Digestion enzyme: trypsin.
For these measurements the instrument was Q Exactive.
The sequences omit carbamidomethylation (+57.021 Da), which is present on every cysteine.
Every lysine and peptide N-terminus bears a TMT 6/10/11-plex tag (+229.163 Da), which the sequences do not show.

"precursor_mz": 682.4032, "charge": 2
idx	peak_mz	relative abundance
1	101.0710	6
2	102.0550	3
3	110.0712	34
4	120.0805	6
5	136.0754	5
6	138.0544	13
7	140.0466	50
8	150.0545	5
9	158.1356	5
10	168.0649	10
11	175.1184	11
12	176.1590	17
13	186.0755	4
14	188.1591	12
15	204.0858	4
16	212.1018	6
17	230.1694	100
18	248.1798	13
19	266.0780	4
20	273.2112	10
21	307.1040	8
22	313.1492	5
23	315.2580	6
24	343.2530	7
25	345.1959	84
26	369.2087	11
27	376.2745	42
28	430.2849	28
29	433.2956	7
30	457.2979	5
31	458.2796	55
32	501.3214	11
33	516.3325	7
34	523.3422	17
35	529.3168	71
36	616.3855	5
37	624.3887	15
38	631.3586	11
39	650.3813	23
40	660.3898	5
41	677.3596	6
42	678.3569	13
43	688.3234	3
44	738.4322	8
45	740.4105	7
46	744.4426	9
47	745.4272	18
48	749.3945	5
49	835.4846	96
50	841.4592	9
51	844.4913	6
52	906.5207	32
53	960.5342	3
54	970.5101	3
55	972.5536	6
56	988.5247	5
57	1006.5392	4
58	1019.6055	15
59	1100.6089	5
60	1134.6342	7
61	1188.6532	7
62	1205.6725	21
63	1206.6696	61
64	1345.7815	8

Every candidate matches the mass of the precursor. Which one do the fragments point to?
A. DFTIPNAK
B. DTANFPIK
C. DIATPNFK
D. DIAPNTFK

D. b and y ions with a match: 4 for A, 4 for B, 10 for C and 13 for D.

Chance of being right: 99%
Annotation:
m/z 230.1694: cleaved tag
m/z 835.4846: y5
m/z 345.1959: b1
m/z 529.3168: b3
m/z 458.2796: b2
m/z 376.2745: y1
m/z 906.5207: y6
m/z 430.2849: a2
m/z 523.3422: y2
m/z 1019.6055: y7
m/z 624.3887: y3
m/z 501.3214: a3
m/z 841.4592: b6
m/z 738.4322: y4
m/z 740.4105: b5
m/z 212.1018: int. PN
m/z 120.0805: immonium F
m/z 313.1492: int. PNT
m/z 988.5247: b7
m/z 970.5101: b7-18
m/z 960.5342: a7